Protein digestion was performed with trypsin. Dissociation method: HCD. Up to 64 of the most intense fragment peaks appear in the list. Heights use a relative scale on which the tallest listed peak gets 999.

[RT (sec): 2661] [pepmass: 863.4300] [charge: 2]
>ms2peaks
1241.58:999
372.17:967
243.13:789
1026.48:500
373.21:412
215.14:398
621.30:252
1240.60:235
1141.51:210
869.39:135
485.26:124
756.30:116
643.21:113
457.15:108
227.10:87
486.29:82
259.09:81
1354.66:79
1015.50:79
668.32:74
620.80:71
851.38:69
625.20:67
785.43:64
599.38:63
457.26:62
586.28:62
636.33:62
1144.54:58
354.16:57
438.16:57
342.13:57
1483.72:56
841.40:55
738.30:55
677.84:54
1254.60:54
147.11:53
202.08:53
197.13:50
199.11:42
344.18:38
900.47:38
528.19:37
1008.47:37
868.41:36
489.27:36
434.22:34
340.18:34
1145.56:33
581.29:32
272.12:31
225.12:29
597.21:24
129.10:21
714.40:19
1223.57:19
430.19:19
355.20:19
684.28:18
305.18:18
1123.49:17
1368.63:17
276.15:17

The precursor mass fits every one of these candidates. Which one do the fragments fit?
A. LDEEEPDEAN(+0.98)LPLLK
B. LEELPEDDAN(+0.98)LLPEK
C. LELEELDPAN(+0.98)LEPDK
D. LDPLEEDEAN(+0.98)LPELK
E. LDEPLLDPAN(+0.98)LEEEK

Option B: LEELPEDDAN(+0.98)LLPEK. How many b and y ions match? 1 for A, 18 for B, 6 for C, 5 for D and 3 for E.

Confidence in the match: 0.90
What each peak is: 147.11 y1+ | 276.15 y2+ | 373.21 y3+ | 486.29 y4+ | 599.38 y5+ | 714.40 y6+ | 785.43 y7+ | 900.47 y8+ | 1015.50 y9+ | 1144.54 y10+ | 1241.58 y11+ | 621.30 y11++ | 1354.66 y12+ | 677.84 y12++ | 1483.72 y13+ | 243.13 b2+ | 372.17 b3+ | 485.26 b4+ | 129.10 y1-H2O+ | 355.20 y3-H2O+ | 1223.57 y11-H2O+ | 225.12 b2-H2O+ | 354.16 b3-H2O+ | 215.14 a2+ | 344.18 a3+ | 199.11 int(PE-CO) | 227.10 int(PE) | 259.09 int(EE) | 340.18 int(ELP) | 342.13 int(PED) | 457.15 int(PEDD) | 528.19 int(PEDDA)